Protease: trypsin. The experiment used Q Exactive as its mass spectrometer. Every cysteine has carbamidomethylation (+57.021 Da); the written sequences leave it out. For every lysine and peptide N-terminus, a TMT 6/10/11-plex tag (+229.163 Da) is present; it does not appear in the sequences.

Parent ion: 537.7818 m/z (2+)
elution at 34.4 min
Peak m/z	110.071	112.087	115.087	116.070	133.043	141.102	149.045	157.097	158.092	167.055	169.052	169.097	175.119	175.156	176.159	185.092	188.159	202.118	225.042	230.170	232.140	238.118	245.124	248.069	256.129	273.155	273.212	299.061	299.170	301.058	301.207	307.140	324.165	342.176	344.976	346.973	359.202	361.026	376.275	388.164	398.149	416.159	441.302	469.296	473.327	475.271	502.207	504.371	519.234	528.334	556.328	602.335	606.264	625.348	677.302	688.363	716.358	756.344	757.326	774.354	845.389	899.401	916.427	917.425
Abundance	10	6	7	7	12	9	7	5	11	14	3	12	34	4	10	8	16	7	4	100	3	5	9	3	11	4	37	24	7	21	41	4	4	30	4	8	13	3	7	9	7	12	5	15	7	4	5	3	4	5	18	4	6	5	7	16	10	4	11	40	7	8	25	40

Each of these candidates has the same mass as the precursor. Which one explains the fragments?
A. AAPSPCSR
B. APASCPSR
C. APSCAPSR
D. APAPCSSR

B. A count of matched b and y ions gives 7 for A, 10 for B, 6 for C and 6 for D.

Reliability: high, 99%
What each peak is: 175.12 is y1, 359.20 is y3, 519.23 is y4, 606.26 is y5, 677.30 is y6, 774.35 is y7, 301.21 is b1, 469.30 is b3, 556.33 is b4, 716.36 is b5, 158.09 is y1-NH3, 245.12 is y2-NH3, 342.18 is y3-NH3, 502.21 is y4-NH3, 756.34 is y7-H2O, 757.33 is y7-NH3, 273.21 is a1, 441.30 is a3, 528.33 is a4, 688.36 is a5, 238.12 is internal-PAS-H2O, 256.13 is internal-PAS, 416.16 is internal-PASC, 112.09 is R-NH3 immonium, 133.04 is C(cam) immonium, 230.17 is whole tag